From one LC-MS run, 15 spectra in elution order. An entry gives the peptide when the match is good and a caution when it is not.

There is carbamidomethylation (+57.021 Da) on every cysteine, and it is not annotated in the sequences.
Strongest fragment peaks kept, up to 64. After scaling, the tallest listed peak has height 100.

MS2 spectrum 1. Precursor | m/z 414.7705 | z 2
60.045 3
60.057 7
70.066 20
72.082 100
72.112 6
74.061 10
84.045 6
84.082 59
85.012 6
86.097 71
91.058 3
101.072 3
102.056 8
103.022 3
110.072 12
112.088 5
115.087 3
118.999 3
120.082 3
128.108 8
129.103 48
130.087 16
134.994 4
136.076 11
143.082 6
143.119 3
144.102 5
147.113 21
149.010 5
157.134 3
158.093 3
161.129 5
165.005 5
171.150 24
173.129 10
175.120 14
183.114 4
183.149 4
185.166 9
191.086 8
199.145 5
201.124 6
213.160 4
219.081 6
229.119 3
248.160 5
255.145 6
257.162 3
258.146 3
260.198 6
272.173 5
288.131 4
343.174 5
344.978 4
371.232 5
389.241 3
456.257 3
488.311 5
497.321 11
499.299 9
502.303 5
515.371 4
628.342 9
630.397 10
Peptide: no reliable match

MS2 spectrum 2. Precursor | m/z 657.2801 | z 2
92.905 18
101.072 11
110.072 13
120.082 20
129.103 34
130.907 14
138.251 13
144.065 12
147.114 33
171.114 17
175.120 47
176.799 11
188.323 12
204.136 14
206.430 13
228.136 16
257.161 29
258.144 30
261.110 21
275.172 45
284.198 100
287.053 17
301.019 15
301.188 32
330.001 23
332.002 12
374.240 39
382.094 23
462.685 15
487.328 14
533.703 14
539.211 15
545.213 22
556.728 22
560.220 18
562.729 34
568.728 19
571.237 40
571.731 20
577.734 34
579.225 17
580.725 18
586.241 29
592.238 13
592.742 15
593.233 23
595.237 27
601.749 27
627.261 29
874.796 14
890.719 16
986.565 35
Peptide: not identified

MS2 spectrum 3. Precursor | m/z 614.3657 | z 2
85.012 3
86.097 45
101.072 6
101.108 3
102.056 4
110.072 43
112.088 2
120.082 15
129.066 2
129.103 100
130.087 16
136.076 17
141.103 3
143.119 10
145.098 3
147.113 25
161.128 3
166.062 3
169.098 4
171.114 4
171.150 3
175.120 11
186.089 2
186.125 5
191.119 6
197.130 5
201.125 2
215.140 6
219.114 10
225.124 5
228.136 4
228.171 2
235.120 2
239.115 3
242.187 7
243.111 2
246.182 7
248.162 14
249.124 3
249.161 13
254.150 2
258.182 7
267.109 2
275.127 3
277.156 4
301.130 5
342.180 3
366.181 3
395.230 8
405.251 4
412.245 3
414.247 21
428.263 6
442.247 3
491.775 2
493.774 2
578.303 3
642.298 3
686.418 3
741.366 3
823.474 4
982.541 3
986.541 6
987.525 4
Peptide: IKYHNLNVVK
Match probability: 75%
Also possible: other 25%
Fragment matches: L/I immonium (86.097); K immonium (101.108); H immonium (110.072); y1-H2O (129.103); y1-NH3 (130.087); Y immonium (136.076); y1 (147.113); y2-H2O (228.171); b2 (242.187); y2 (246.182); internal NLN (342.180); b3 (405.251); y7(2+) (412.245); b7(2+) (442.247); b8(2+) (491.775); y8(2+) (493.774); y6 (686.418); y7 (823.474); b8 (982.541); y8 (986.541)

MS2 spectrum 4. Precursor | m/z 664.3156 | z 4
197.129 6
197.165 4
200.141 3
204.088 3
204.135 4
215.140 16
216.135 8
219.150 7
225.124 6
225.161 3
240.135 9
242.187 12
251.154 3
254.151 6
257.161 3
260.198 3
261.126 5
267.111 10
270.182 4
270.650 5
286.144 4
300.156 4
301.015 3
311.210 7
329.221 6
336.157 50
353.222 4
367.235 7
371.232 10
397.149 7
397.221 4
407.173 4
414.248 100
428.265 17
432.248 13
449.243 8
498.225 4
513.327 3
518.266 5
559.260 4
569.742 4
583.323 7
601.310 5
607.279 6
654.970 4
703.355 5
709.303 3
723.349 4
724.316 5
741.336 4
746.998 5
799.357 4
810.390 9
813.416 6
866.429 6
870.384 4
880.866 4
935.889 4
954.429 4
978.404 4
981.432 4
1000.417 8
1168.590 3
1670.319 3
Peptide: unknown

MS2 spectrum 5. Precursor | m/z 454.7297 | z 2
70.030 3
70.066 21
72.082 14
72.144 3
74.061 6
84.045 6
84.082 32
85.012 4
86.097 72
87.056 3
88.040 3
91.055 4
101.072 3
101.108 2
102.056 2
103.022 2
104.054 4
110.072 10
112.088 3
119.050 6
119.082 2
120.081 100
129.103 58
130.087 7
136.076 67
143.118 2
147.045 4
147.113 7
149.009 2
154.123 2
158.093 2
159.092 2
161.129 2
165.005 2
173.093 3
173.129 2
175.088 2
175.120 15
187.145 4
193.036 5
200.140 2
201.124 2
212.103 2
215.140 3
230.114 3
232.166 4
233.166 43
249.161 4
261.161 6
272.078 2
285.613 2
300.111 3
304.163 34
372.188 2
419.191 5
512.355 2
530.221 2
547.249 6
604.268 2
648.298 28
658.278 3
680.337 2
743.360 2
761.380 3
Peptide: FLTQDER
Match probability: 95%
Fragment matches: T immonium (74.061); E-H2O immonium (84.045); L/I immonium (86.097); D immonium (88.040); Q immonium (101.072); E immonium (102.056); R-NH3 immonium (112.088); F immonium (120.081); y1-NH3 (158.093); y1 (175.120); internal LT-CO (187.145); internal TQ-H2O (212.103); internal LT (215.140); internal TQ (230.114); a2 (233.166); b2 (261.161); y2 (304.163); y6-H2O(2+) (372.188); y3 (419.191); y4-NH3 (530.221); y4 (547.249); y5 (648.298); y6 (761.380)

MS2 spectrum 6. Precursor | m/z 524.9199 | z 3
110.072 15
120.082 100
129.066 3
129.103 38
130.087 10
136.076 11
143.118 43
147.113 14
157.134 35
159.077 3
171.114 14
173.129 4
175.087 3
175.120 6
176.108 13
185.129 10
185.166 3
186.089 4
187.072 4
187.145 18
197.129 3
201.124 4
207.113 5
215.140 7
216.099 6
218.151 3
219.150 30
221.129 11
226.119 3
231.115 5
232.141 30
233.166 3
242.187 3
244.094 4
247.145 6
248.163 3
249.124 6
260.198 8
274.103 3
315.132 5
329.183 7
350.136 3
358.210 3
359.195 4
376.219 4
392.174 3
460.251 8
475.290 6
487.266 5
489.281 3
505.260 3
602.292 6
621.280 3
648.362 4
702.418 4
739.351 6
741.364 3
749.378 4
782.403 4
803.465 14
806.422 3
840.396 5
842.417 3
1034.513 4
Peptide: unidentified

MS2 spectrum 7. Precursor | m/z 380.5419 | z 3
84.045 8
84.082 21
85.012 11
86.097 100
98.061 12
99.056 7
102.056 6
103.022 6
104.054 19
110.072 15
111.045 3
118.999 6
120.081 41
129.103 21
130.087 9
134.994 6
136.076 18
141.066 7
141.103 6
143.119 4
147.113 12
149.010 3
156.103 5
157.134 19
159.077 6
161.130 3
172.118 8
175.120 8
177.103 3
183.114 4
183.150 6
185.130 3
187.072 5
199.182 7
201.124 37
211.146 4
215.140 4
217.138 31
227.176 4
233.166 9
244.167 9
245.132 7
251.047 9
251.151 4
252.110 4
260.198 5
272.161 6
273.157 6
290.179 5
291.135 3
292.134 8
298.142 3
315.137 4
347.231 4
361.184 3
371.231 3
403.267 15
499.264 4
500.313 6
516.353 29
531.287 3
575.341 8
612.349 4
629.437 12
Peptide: DIGEIINHTK
Match probability: 35%
Also possible: other 65%
Fragment matches: E-H2O immonium (84.045); K-NH3 immonium (84.082); L/I immonium (86.097); E immonium (102.056); H immonium (110.072); y1-H2O (129.103); y1-NH3 (130.087); y1 (147.113); a2 (201.124); y4 (499.264); y5 (612.349)

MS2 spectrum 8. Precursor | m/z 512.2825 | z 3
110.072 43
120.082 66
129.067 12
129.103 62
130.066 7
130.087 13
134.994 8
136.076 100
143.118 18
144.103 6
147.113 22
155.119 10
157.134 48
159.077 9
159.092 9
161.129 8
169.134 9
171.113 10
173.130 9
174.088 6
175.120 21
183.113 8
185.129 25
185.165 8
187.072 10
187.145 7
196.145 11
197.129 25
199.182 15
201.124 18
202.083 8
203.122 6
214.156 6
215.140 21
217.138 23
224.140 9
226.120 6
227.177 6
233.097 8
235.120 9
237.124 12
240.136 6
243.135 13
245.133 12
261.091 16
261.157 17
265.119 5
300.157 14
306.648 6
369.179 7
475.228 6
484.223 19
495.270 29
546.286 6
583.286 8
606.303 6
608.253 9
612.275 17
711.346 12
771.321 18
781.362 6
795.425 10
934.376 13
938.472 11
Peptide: ALLEGLSEVQPHNK
Match probability: 85%
Also possible: other 15%
Fragment matches: H immonium (110.072); y1-H2O (129.103); y1-NH3 (130.087); y1 (147.113); a2 (157.134); b2 (185.129); y2 (261.157); internal LEG (300.157); y4 (495.270); y5-NH3 (606.303); b8-H2O (795.425); y8 (938.472)

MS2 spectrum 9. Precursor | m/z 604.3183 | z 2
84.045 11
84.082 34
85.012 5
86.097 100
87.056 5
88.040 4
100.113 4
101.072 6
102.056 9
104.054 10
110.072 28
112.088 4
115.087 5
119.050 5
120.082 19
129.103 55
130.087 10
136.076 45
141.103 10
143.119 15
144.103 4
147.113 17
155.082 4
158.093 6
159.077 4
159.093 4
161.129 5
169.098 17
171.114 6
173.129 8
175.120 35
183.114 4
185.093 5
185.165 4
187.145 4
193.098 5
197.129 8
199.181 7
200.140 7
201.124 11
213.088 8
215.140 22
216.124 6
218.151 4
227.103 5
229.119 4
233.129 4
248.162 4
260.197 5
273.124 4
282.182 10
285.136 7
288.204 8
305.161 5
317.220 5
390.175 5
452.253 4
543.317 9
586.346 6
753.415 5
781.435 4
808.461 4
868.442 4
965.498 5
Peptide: EIPDSTLGFTK
Match probability: 85%
Also possible: other 15%
Fragment matches: E-H2O immonium (84.045); K-NH3 immonium (84.082); L/I immonium (86.097); D immonium (88.040); a1 (102.056); F immonium (120.082); y1-H2O (129.103); y1-NH3 (130.087); y1 (147.113); a2 (215.140); y2 (248.162); y4 (452.253); y7 (753.415); y8 (868.442); y9 (965.498)

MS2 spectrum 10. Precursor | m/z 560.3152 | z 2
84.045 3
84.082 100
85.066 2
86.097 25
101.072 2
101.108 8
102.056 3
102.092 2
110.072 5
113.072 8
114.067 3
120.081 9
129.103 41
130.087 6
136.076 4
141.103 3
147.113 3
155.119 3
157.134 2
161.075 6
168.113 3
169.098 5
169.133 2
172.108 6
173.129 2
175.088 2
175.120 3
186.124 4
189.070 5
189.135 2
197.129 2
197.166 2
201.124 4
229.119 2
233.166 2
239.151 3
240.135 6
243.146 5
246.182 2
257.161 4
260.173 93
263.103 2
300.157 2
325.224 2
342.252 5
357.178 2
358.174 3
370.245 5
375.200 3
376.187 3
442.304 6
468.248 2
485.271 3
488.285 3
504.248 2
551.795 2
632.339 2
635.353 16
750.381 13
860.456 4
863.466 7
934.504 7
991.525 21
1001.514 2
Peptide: KQLTM(+15.99)VEVR
Match probability: 70%
Also possible: other 30%
Fragment matches: E-H2O immonium (84.045); K-NH3 immonium (84.082); L/I immonium (86.097); Q immonium (101.072); a1 (101.108); E immonium (102.056); y1 (175.120); b2-H2O (239.151); b2-NH3 (240.135); b2 (257.161); a3 (342.252); b3 (370.245); y4-NH3 (485.271); prec-NH3(2+) (551.795); y6 (750.381); y7 (863.466); y8 (991.525)

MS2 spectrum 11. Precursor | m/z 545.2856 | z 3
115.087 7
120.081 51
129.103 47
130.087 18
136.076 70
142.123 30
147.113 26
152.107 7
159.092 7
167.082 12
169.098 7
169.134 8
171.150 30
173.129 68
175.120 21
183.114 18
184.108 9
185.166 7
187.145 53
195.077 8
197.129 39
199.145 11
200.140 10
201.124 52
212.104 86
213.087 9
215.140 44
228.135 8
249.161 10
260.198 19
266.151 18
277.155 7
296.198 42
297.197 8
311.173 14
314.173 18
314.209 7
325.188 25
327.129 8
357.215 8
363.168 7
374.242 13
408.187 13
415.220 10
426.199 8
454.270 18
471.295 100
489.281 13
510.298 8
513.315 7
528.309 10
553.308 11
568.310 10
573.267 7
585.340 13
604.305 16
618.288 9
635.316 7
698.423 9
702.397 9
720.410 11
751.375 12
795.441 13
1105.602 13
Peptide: RLYLSSYFDNTVR
Match probability: 85%
Also possible: other 15%
Fragment matches: F immonium (120.081); Y immonium (136.076); y1 (175.120); y4 (489.281); y5 (604.305); b6-H2O (702.397); b6 (720.410); y6 (751.375)

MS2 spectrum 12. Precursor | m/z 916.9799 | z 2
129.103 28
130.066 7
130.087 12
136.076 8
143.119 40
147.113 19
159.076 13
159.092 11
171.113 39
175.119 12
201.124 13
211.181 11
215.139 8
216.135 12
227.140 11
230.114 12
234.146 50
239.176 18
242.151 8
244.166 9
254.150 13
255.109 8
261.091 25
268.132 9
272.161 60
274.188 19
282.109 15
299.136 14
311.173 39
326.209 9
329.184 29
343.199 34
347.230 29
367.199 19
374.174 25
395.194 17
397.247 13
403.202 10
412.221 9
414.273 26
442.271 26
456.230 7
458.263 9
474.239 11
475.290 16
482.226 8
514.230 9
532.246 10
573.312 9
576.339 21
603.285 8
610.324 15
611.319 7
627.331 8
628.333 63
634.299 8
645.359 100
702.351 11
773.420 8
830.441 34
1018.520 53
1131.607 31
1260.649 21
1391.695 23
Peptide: none found

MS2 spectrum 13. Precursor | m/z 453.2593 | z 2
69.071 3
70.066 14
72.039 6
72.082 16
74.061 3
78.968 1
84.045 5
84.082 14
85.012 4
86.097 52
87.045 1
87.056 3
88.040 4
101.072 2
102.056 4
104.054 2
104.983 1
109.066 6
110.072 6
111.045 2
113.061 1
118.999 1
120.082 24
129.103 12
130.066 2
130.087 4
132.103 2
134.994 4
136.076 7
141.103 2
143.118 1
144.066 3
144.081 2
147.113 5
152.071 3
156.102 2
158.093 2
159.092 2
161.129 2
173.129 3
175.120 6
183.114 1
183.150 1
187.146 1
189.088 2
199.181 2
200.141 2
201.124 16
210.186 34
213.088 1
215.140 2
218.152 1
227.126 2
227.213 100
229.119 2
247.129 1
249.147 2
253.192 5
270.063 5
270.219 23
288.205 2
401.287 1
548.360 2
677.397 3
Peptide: DIEFLLR
Match probability: 75%
Also possible: other 25%
Fragment matches: E-H2O immonium (84.045); L/I immonium (86.097); a1 (88.040); E immonium (102.056); F immonium (120.082); y1-NH3 (158.093); y1 (175.120); a2 (201.124); b2 (229.119); y2 (288.205); y3 (401.287); y4 (548.360); y5 (677.397)

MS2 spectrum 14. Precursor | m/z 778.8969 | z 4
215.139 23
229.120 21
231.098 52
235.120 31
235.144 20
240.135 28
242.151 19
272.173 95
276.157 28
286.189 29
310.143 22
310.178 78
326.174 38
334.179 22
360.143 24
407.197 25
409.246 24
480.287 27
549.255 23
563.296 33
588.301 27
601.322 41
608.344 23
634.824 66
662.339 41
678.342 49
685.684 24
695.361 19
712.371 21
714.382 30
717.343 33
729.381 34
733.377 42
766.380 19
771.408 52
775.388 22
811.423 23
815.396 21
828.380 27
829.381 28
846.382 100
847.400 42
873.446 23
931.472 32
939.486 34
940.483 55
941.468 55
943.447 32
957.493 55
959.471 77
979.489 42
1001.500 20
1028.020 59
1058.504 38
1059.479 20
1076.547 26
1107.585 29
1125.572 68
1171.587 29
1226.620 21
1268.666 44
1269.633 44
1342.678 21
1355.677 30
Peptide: not identified

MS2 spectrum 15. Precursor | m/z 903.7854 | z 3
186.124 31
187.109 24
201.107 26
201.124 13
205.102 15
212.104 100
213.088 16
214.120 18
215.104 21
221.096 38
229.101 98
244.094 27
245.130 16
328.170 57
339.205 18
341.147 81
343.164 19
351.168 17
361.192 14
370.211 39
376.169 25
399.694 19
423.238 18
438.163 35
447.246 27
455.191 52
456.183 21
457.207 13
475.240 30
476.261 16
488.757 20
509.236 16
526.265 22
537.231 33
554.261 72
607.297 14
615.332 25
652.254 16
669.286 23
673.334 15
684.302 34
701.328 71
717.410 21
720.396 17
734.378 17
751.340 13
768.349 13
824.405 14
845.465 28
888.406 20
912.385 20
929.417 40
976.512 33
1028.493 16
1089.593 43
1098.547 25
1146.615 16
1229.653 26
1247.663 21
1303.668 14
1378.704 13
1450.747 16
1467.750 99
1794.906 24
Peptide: VDPNENVFPMVPSGKPIHQMIGTMA
Match probability: 90%
Fragment matches: a2 (187.109); b2 (215.104); y2 (221.096); internal PMV (328.170); internal PNE (341.147); internal ENV (343.164); internal PSGK (370.211); internal FPM (376.169); internal PNEN (455.191); internal NENV (457.207); internal VFPM (475.240); internal PIHQ (476.261); b5-H2O (537.231); internal PNENV (554.261); b6-NH3 (652.254); b6 (669.286); internal PNENVF (701.328); y14(2+) (734.378); b7 (768.349); y8 (888.406); y10 (1098.547); y14 (1467.750); y17 (1794.906)

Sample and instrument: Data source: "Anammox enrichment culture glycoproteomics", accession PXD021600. Species in the dataset: Candidatus Kuenenia stuttgartensis and Candidatus Brocadia sapporoensis. Experimental condition: material: enrichment culture biomass. Proteolysis: trypsin. Measured on Q Exactive (HCD).